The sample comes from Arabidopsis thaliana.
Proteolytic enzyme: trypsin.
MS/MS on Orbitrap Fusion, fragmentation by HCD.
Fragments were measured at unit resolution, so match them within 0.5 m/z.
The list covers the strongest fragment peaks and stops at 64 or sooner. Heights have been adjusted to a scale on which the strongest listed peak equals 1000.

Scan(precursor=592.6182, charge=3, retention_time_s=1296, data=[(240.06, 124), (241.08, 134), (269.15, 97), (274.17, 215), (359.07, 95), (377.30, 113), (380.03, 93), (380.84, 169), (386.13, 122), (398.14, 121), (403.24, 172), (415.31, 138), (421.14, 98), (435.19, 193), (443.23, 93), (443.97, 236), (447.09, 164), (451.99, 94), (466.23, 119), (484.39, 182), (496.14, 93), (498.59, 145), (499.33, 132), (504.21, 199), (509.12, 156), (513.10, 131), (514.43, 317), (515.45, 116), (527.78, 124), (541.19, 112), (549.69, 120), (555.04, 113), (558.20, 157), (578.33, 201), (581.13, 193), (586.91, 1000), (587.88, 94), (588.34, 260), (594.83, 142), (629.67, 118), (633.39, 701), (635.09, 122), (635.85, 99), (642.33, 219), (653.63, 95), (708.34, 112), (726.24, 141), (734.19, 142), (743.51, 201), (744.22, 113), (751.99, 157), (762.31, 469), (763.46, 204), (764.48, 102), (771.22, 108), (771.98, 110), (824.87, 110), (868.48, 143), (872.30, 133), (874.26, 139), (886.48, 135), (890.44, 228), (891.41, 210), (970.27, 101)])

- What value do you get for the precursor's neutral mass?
  The neutral mass is 1774.833 Da, from (m/z − 1.00728) × 3.

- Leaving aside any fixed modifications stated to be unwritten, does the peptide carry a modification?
  No modifications to list.

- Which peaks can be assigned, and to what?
  y2 at 274.17, y3 at 403.24, y4 at 504.21, y5 at 633.39, y6 at 762.31, y7 at 890.44, b4 at 514.43, b5 at 642.33, b7 at 886.48, b7^2 at 443.97, b12^2 at 751.99, b2-NH3 at 269.15, b3-NH3 at 398.14, precursor-H2O^3 at 586.91, b4 isotope at 515.45, y6 isotope at 763.46

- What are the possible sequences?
  EREVKEDQEETEVR
Posterior probability: 99%